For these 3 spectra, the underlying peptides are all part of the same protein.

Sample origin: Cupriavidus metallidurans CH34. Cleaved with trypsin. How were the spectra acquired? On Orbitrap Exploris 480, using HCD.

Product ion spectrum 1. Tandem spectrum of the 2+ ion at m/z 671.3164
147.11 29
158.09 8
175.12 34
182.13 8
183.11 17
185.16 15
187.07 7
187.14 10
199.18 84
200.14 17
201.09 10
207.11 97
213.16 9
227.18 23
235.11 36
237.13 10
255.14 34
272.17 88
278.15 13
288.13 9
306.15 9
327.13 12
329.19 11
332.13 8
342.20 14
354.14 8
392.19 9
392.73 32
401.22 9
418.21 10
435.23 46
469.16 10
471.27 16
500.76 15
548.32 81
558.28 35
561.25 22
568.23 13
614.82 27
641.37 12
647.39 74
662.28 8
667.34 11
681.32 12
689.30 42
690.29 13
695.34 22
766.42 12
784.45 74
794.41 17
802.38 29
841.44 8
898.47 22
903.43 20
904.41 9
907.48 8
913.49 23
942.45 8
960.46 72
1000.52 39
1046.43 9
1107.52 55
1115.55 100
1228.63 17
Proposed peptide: AYFGTLQC(+57.02)EPR
Reliability: 99%
Competing matches: nothing close
Interpreted peaks: 175.12: y_1, 272.17: y_2, 401.22: y_3, 561.25: y_4, 689.30: y_5, 802.38: y_6, 903.43: y_7, 960.46: y_8, 1107.52: y_9, 235.11: b_2, 158.09: y_1-NH3, 255.14: y_2-NH3, 942.45: y_8-H2O, 207.11: a_2, 288.13: internal FGT-H2O, 306.15: internal FGT

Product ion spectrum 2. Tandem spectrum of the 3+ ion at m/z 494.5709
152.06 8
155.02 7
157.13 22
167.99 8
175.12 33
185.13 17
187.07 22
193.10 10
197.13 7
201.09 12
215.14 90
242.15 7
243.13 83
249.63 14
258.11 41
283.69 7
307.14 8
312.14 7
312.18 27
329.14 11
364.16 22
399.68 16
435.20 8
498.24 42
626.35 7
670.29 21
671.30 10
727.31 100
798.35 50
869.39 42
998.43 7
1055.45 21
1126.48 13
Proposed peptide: IELAGEAAGGDGEHR
Reliability: 99%
Competing matches: nothing close
Interpreted peaks: 175.12: y_1, 312.18: y_2, 498.24: y_4, 249.63: y_4 2+, 307.14: y_5 2+, 670.29: y_6, 727.31: y_7, 364.16: y_7 2+, 798.35: y_8, 399.68: y_8 2+, 869.39: y_9, 435.20: y_9 2+, 998.43: y_10, 1055.45: y_11, 1126.48: y_12, 243.13: b_2, 215.14: a_2, 157.13: internal LA-CO, 185.13: internal LA, 187.07: internal GE, 201.09: internal EA, 242.15: internal LAG, 258.11: internal AGE, 329.14: internal AGEA

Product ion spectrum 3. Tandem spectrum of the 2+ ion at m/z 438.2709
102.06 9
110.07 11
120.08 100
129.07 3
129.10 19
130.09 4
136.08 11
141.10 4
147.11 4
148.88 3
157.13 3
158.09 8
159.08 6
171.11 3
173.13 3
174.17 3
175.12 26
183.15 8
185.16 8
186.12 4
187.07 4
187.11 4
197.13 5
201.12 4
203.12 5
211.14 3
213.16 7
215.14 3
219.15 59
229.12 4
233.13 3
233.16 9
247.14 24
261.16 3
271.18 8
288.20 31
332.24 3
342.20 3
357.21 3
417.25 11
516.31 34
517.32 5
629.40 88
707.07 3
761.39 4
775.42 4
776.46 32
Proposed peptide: VFLVEIR
Reliability: 99%
Competing matches: nothing close
Interpreted peaks: 175.12: y_1, 288.20: y_2, 417.25: y_3, 516.31: y_4, 629.40: y_5, 776.46: y_6, 247.14: b_2, 158.09: y_1-NH3, 271.18: y_2-NH3, 219.15: a_2, 332.24: a_3, 185.16: internal LV-CO, 201.12: internal VE-CO, 213.16: internal LV, 229.12: internal VE, 233.16: internal FL-CO, 261.16: internal FL, 342.20: internal LVE, 102.06: Imm-E, 120.08: Imm-F

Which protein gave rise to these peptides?
Transcriptional regulator, TetR family (Rmet_1013, Q1LPM7).

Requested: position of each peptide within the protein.
IELAGEAAGGDGEHR (88-102), AYFGTLQCEPR (109-119), VFLVEIR (123-129).

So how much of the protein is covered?
Of 209 residues, they cover 33 (16%).